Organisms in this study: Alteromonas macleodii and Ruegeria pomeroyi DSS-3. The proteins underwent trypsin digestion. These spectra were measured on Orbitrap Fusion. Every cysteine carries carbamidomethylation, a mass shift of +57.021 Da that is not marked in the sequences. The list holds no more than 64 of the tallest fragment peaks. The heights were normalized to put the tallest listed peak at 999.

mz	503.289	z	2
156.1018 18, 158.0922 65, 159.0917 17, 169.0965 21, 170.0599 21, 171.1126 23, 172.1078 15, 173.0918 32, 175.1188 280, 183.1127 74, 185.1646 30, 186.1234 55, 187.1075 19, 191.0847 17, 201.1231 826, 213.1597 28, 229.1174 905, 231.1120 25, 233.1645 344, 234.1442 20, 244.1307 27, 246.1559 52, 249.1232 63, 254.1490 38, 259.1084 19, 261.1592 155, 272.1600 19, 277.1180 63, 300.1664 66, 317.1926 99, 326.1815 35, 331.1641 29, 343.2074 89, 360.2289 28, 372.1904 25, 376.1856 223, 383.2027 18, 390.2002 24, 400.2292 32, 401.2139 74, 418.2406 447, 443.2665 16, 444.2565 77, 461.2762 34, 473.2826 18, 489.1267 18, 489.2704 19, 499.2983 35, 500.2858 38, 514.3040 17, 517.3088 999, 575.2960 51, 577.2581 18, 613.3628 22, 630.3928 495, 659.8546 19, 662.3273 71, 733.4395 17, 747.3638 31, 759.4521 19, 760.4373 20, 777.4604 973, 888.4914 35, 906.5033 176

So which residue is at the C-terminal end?
That is arginine (R).

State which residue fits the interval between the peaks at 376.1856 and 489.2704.
Taking the difference yields 113.0848, in agreement with leucine or isoleucine (L/I), residue mass 113.0841.

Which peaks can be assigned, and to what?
{"y5": 517.31, "y7": 777.46, "b2": 229.12, "a2": 201.12, "y6": 630.39, "y4": 418.24, "int(FI-CO)": 233.16, "y1": 175.12, "b3": 376.19, "y8": 906.50, "int(FI)": 261.16, "y3": 317.19, "y4-NH3": 401.21, "y3-NH3": 300.17, "y1-NH3": 158.09, "int(EF-CO)": 249.12, "int(EF)": 277.12, "y2": 246.16, "int(VTA-H2O)": 254.15, "y5-NH3": 500.29, "y5-H2O": 499.30, "y8-H2O": 888.49, "a4": 461.28, "y4-H2O": 400.23, "int(TA)": 173.09, "int(IV-CO)": 185.16, "int(FIV)": 360.23, "int(IV)": 213.16, "int(TAA)": 244.13, "int(EFI-H2O)": 372.19, "int(EFI)": 390.20, "y6-NH3": 613.36, "int(EF-H2O)": 259.11, "y7-H2O": 759.45, "b4": 489.27, "int(VTA)": 272.16}

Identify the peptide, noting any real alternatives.
VEFIVTAAR
Certainty: 0.99